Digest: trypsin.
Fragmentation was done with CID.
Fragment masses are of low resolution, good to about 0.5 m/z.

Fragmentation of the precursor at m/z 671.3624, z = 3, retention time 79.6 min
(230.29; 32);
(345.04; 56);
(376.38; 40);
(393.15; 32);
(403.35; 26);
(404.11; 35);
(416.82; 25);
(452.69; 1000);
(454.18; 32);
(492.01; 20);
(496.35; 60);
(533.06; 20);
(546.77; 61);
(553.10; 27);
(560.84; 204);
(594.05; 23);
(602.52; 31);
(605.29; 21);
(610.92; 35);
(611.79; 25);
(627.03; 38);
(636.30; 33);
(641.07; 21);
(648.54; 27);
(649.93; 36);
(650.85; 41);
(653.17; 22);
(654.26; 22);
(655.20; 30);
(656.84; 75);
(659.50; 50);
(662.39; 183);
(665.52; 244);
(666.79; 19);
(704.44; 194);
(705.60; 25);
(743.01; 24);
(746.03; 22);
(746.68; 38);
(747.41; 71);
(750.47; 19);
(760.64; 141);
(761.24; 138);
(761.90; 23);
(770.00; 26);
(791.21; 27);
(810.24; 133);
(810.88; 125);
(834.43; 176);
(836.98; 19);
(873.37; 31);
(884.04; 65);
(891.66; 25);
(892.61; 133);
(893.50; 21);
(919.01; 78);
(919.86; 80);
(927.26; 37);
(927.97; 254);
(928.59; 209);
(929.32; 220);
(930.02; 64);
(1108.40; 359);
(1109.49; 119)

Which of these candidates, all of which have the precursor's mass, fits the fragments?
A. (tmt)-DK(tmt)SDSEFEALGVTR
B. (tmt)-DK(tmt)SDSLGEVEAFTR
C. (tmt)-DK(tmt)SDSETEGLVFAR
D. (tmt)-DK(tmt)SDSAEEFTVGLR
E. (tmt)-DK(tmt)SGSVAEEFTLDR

The answer is C, (tmt)-DK(tmt)SDSETEGLVFAR.

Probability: 99%
Annotated peaks: b4++ = 452.69; y10 = 1108.40; precursor-H2O+++ = 665.52; b6++ = 560.84; b9++ = 704.44; y6 = 662.39; y13++ = 834.43; b10++ = 760.64; y8 = 892.61; b11++ = 810.24; y10 isotope = 1109.49; b13++ = 919.86; b12++ = 884.04; b1 = 345.04; y3 = 393.15; y8 isotope = 893.50; y5 = 605.29